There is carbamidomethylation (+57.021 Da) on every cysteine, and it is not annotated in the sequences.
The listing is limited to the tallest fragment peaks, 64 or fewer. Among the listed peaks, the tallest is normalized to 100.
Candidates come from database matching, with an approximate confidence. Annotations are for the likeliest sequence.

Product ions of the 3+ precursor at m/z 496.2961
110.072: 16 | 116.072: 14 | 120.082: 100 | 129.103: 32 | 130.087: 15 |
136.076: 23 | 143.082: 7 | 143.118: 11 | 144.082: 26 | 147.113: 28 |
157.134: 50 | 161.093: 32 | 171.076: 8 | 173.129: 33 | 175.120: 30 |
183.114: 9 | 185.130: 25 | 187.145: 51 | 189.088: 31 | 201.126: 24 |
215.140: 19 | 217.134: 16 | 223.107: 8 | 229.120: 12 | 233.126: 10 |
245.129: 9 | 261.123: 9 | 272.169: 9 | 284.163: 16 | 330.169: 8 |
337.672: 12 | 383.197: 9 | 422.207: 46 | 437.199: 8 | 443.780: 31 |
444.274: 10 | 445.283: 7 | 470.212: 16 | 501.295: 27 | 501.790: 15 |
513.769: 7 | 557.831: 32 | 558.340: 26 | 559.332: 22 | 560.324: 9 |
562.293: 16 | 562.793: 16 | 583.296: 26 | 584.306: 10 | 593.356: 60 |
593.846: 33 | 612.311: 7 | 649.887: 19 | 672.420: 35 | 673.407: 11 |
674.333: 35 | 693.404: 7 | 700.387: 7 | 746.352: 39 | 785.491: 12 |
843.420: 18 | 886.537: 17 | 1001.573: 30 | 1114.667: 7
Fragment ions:
mz,ion
175.120,y1+
445.283,y3+
559.332,y4+
672.420,y5+
785.491,y6+
886.537,y7+
443.780,y7++
1001.573,y8+
501.295,y8++
1114.667,y9+
557.831,y9++
593.356,y10++
649.887,y11++
693.404,y12++
189.088,b2+
171.076,b2-H2O+
284.163,b3-H2O+
161.093,a2+
330.169,int. IDT
Top candidate: TSIAIDTIINQK[+14.0157]R 90%
PTMs: methylation on K12 | Calculated mass: 1485.8515 Da | Intensity explained: 32% | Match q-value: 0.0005

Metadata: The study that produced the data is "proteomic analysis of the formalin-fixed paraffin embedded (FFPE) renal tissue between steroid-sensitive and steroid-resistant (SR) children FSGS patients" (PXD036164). Species: Homo sapiens. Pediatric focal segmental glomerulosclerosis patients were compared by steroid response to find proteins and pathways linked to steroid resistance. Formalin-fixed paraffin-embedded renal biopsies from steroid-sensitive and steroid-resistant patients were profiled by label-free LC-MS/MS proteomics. The sample: material: kidney biopsy, formalin-fixed paraffin-embedded; clinical group: focal segmental glomerulosclerosis (children). The proteins had been digested by trypsin. The mass spectrometer used was Q Exactive HF, with HCD as the fragmentation method.